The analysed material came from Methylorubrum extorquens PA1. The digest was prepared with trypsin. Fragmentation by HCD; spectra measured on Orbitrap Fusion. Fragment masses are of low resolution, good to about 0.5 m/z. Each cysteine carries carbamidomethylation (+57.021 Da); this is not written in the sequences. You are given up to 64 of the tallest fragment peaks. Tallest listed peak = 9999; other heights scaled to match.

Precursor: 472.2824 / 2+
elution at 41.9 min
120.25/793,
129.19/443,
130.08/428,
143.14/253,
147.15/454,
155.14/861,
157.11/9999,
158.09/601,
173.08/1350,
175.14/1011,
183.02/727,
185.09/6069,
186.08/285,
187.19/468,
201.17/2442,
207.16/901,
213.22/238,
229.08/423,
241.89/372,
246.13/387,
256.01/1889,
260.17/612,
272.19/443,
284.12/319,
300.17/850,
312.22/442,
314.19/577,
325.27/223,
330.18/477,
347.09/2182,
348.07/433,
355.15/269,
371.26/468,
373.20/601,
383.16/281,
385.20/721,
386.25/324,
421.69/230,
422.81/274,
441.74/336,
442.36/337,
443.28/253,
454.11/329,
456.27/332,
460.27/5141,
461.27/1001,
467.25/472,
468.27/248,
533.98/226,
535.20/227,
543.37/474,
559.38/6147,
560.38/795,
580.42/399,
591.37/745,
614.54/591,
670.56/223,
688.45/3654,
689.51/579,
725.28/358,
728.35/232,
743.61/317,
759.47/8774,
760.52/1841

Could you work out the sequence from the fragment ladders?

The precursor ion (m/z 472.2824, charge 2+) has a neutral mass of 942.550 Da.

y ions read from the C-terminal end; the starting point is water plus a proton (19.018):
y1 175.14: +156.12 = R
y2 246.13: +70.99 = A
y3 347.09: +100.96 = T
y4 460.27: +113.18 = L/I
y5 559.38: +99.11 = V
y6 688.45: +129.07 = E
y7 759.47: +71.02 = A
Remainder from the last y ion to MH+: 184.09 = a gap that fits A + L/I, or P + S (order open)

b series read N-terminus first; origin at a proton (1.007):
b2 185.09: +184.08 = a gap that fits A + L/I, or P + S (order open)
b3 256.01: +70.92 = A
b4 385.20: +129.19 = E

From these steps alone: {184.08}AEVLTAR. Any L could be I.

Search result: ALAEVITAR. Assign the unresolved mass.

AL weighs 184.121, for the gap of 184.08.
The whole peptide comes to 942.550 Da, against 942.550 measured.

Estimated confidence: 0.99
Peak assignments: y1 +R = 175.14, y2 +A = 246.13, y3 +T = 347.09, y4 +I = 460.27, y5 +V = 559.38, y6 +E = 688.45, y7 +A = 759.47, b2 +AL = 185.09, b3 +A = 256.01, b4 +E = 385.20, y2-NH3 = 229.08, y3-NH3 = 330.18, y4-H2O = 442.36, a5 = 456.27, a2 or y1-H2O = 157.11, y4 iso1 = 461.27, y5 iso1 = 560.38, y6 iso1 = 689.51, y7 iso1 = 760.52